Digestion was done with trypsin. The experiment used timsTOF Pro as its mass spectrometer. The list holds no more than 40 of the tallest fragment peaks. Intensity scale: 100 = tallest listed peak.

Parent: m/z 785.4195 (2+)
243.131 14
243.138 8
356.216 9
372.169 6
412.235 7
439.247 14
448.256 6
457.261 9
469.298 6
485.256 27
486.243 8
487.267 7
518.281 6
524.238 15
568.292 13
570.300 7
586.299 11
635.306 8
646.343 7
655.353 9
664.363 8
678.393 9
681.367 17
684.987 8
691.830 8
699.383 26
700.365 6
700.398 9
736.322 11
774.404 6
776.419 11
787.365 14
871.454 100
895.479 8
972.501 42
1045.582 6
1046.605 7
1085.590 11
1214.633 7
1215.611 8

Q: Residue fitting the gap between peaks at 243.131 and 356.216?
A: The separation is 113.085, consistent with leucine or isoleucine (L/I) at residue mass 113.084.

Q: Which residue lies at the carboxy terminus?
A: It is arginine (R).

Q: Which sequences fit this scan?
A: {"LELELTPQGTLAER": "99%"}

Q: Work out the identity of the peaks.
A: 243.131 is b(2) | 356.216 is b(3) | 457.261 is a(4) | 485.256 is b(4) | 646.343 is y(6) | 655.353 is y(12)-H2O++ | 664.363 is y(12)++ | 681.367 is b(6)-H2O | 699.383 is b(6) | 774.404 is y(7) | 776.419 is precursor-H2O++ | 871.454 is y(8) | 972.501 is y(9) | 1085.590 is y(10) | 1214.633 is y(11)

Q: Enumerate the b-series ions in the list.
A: b2, b3, b4 and b6.

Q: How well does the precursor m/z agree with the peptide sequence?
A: Compared with the calculated m/z (785.4278), the error amounts to -10.5 ppm.

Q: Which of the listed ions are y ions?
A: y6, y7, y8, y9, y10, y11 and y12.